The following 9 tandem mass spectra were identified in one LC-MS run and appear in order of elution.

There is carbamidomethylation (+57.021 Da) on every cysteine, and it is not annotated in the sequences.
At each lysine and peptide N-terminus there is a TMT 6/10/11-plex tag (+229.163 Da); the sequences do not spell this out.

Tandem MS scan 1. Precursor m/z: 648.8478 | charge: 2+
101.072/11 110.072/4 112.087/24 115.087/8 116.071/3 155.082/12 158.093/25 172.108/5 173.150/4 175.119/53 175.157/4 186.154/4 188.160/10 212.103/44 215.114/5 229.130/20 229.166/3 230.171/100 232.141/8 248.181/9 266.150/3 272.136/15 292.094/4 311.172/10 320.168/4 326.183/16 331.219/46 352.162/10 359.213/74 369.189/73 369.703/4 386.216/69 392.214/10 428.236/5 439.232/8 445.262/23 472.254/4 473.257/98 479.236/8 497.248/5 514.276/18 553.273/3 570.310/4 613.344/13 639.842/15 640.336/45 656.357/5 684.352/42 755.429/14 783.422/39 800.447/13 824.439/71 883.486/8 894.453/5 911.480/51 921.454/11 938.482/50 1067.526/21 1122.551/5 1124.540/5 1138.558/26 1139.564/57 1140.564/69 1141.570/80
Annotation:
175.119	y1
232.141	y2
386.216	y4
514.276	y5
613.344	y6
824.439	y8
938.482	y9
359.213	b1
473.257	b2
570.310	b3
684.352	b4
783.422	b5
911.480	b6
158.093	y1-NH3
215.114	y2-NH3
272.136	y3-NH3
369.189	y4-NH3
497.248	y5-NH3
921.454	y9-NH3
894.453	b6-NH3
331.219	a1
445.262	a2
656.357	a4
755.429	a5
883.486	a6
639.842	prec-H2O²⁺
640.336	prec-NH3²⁺
155.082	int PG
212.103	int NP
311.172	int PNV
439.232	int PNVQ
101.072	Imm-Q
112.087	Imm-R-NH3
230.171	tag ion
Top hit: ENPNVQPGGR
How sure: high
Formula: C51[13C]4H90N17[15N]O18
Calculated monoisotopic mass: 1295.6785 Da
Intensity explained: 72%

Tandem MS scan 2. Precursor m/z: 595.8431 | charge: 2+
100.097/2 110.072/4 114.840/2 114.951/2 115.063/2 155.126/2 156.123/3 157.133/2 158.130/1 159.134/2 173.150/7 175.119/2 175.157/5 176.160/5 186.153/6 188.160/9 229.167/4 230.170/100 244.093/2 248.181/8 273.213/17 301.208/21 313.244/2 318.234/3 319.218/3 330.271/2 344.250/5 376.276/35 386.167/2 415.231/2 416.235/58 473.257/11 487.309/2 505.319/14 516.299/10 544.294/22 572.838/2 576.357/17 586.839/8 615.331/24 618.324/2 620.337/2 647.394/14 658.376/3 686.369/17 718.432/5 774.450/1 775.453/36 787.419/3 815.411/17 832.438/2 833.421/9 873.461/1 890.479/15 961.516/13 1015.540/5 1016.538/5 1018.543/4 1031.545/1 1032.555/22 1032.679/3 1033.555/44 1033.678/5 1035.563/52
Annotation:
376.276	y1
505.319	y2
576.357	y3
647.394	y4
718.432	y5
775.453	y6
890.479	y7
301.208	b1
416.235	b2
473.257	b3
544.294	b4
615.331	b5
686.369	b6
815.411	b7
487.309	y2-H2O
873.461	y7-NH3
273.213	a1
516.299	a4
658.376	a6
787.419	a7
586.839	prec-H2O²⁺
244.093	int DGA
230.170	tag ion
Top hit: ADGAAAEK
How sure: high
Formula: C45[13C]8H89N11[15N]2O17
Calculated monoisotopic mass: 1189.6708 Da
Intensity explained: 64%

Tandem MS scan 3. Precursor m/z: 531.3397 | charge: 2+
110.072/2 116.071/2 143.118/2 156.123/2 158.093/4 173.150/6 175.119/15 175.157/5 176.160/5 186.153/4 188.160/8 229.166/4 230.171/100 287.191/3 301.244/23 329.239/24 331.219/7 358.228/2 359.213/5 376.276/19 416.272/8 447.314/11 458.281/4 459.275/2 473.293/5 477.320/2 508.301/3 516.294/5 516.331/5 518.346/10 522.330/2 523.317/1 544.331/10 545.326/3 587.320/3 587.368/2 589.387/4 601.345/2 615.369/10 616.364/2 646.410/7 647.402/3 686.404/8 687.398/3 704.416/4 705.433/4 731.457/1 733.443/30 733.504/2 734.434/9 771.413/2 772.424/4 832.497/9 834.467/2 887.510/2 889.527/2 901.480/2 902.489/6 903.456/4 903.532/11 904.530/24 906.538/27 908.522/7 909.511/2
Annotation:
376.276	y1
447.314	y2
518.346	y3
589.387	y4
646.410	y5
733.443	y6
329.239	b1
416.272	b2
473.293	b3
544.331	b4
615.369	b5
686.404	b6
301.244	a1
516.331	a4
522.330	prec-H2O²⁺
230.171	tag ion
Top hit: VSGAAAK
How sure: high
Formula: C41[13C]8H86N10[15N]2O13
Calculated monoisotopic mass: 1060.6646 Da
Intensity explained: 54%

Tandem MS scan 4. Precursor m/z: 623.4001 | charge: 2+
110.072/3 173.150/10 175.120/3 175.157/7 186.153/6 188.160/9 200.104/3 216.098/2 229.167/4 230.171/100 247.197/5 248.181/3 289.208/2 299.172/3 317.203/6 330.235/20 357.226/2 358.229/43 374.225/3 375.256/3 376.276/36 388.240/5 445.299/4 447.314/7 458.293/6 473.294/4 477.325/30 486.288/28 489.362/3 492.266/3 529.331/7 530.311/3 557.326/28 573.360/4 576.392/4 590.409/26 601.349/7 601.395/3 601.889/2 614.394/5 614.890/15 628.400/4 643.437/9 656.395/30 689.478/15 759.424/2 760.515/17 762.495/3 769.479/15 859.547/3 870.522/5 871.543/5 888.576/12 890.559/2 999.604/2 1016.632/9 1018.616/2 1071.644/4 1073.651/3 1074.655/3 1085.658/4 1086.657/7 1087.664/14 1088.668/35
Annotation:
376.276	y1
477.325	y2
590.409	y3
689.478	y4
760.515	y5
888.576	y6
358.229	b1
486.288	b2
557.326	b3
656.395	b4
769.479	b5
870.522	b6
871.543	y6-NH3
330.235	a1
458.293	a2
529.331	a3
628.400	a4
614.394	prec-H2O²⁺
614.890	prec-NH3²⁺
200.104	int QA
299.172	int QAV
230.171	tag ion
Top hit: QQAVITK
How sure: high
Formula: C50[13C]8H102N12[15N]2O15
Calculated monoisotopic mass: 1244.7858 Da
Intensity explained: 68%

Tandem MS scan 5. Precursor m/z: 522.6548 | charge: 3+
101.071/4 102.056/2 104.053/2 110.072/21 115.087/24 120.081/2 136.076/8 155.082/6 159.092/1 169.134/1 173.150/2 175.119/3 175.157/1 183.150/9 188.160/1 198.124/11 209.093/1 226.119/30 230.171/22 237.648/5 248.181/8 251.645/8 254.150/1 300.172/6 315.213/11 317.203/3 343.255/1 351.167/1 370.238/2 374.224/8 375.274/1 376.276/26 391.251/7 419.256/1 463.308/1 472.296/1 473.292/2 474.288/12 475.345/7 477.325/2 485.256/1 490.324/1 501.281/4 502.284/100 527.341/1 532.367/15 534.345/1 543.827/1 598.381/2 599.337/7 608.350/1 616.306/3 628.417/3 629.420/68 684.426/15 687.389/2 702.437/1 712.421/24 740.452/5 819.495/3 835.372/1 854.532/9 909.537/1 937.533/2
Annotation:
376.276	y1
475.345	y2
532.367	y3
629.420	y4
315.213	y4²⁺
854.532	y6
317.203	b1
374.224	b2
502.284	b3
599.337	b4
712.421	b5
937.533	b7
740.452	y5-NH3
419.256	y6-NH3²⁺
485.256	b3-NH3
474.288	a3
684.426	a5
909.537	a7
155.082	int PG
198.124	int QP-CO
226.119	int QP
254.150	int PGV
101.071	Imm-Q
230.171	tag ion
Top hit: SGQPLPQPGVK
How sure: high
Formula: C65[13C]8H122N16[15N]2O19
Calculated monoisotopic mass: 1564.9343 Da
Intensity explained: 72%

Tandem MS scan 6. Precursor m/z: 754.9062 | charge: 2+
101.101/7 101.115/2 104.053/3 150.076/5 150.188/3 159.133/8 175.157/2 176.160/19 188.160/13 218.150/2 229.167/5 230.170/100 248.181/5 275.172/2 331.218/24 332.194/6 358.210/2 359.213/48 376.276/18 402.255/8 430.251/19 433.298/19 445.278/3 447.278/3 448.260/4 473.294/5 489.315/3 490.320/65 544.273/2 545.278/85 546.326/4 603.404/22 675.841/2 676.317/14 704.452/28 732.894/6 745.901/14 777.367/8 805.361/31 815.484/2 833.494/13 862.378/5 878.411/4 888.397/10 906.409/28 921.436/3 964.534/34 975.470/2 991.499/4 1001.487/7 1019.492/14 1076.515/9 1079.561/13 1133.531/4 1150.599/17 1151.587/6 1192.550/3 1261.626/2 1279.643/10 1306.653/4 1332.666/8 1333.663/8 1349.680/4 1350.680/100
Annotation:
376.276	y1
433.298	y2
490.320	y3
603.404	y4
704.452	y5
833.494	y6
964.534	y7
1079.561	y8
1150.599	y9
359.213	b1
430.251	b2
545.278	b3
676.317	b4
805.361	b5
906.409	b6
1019.492	b7
1076.515	b8
1133.531	b9
473.294	y3-NH3
815.484	y6-H2O
888.397	b6-H2O
1001.487	b7-H2O
331.218	a1
402.255	a2
777.367	a5
878.411	a6
991.499	a7
745.901	prec-H2O²⁺
104.053	Imm-M
230.170	tag ion
Top hit: EADMETIGGK
How sure: high
Formula: C58[13C]8H111N13[15N]2O22S
Calculated monoisotopic mass: 1507.7958 Da
Intensity explained: 72%

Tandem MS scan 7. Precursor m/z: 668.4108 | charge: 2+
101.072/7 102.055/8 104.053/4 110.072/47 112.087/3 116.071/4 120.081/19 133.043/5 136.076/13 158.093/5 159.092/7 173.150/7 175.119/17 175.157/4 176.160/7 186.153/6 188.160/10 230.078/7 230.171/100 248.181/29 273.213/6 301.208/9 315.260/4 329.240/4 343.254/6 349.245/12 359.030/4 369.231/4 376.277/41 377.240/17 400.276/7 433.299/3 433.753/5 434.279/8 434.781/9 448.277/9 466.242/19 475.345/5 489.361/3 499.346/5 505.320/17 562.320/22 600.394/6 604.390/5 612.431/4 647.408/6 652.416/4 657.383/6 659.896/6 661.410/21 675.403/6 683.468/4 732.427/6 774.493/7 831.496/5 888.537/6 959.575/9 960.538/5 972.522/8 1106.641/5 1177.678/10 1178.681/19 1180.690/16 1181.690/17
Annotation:
376.277	y1
505.320	y2
604.390	y3
661.410	y4
774.493	y5
888.537	y6
959.575	y7
377.240	b1
448.277	b2
562.320	b3
675.403	b4
732.427	b5
831.496	b6
960.538	b7
349.245	a1
647.408	a4
659.896	prec-NH3²⁺
102.055	Imm-E
120.081	Imm-F
230.171	tag ion
Top hit: FANIGVEK
How sure: fairly high
Formula: C56[13C]8H104N12[15N]2O16
Calculated monoisotopic mass: 1334.7964 Da
Intensity explained: 46%

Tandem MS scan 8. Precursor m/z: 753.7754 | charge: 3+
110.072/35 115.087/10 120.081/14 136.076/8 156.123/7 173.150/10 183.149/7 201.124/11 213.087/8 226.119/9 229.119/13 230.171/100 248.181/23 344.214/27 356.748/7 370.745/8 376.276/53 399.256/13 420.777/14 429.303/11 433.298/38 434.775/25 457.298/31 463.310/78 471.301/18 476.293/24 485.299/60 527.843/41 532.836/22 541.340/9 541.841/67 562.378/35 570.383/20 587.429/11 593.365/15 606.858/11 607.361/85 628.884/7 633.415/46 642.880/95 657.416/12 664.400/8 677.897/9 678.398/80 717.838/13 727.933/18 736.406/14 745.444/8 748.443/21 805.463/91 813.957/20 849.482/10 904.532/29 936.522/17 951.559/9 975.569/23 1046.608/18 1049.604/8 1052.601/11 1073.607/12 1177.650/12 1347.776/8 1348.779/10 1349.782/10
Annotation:
376.276	y1
463.310	y2
562.378	y3
633.415	y4
748.443	y5
805.463	y6
904.532	y7
975.569	y8
1046.608	y9
1177.650	y10
587.429	b1
370.745	b2²⁺
399.256	b3²⁺
434.775	b4²⁺
485.299	b5²⁺
541.841	b6²⁺
607.361	b7²⁺
642.880	b8²⁺
678.398	b9²⁺
727.933	b10²⁺
813.957	b12²⁺
849.482	b13²⁺
476.293	b5-H2O²⁺
532.836	b6-H2O²⁺
110.072	Imm-H
230.171	tag ion
Top hit: KH[Oxidation]GATIMAAVGDAVSK
How sure: high
Formula: C90[13C]12H174N23[15N]3O28S
Calculated monoisotopic mass: 2258.3025 Da
Intensity explained: 68%

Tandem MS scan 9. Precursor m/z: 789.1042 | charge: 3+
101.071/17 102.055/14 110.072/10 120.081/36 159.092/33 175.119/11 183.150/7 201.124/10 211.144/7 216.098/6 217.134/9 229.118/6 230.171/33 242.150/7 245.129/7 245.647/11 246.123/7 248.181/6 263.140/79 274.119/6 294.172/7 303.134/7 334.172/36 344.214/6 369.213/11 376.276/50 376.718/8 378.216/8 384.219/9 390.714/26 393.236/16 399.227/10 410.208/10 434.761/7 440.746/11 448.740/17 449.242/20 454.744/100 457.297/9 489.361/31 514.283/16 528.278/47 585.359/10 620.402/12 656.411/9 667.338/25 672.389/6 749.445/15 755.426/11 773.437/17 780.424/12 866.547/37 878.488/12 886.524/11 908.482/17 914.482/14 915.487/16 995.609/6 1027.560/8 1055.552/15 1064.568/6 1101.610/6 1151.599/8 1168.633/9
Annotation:
376.276	y1
489.361	y2
620.402	y3
749.445	y4
878.488	y5
1064.568	y6
1151.599	y7
344.214	b1
457.297	b2
585.359	b3
672.389	b4
773.437	b5
886.524	b6
1101.610	b8
755.426	b5-H2O
101.071	Imm-Q
102.055	Imm-E
159.092	Imm-W
230.171	tag ion
Top hit: NIQSTLSQLSWEEMLK
How sure: high
Formula: C99[13C]8H175N23[15N]2O32S
Calculated monoisotopic mass: 2364.2765 Da
Intensity explained: 29%

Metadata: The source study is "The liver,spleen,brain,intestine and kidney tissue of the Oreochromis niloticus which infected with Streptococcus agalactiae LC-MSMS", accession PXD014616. The specimen is from Oreochromis niloticus niloticus. Sample details: fraction: 5. The digestion used trypsin. The mass spectrometer used was Q Exactive, with HCD as the fragmentation method.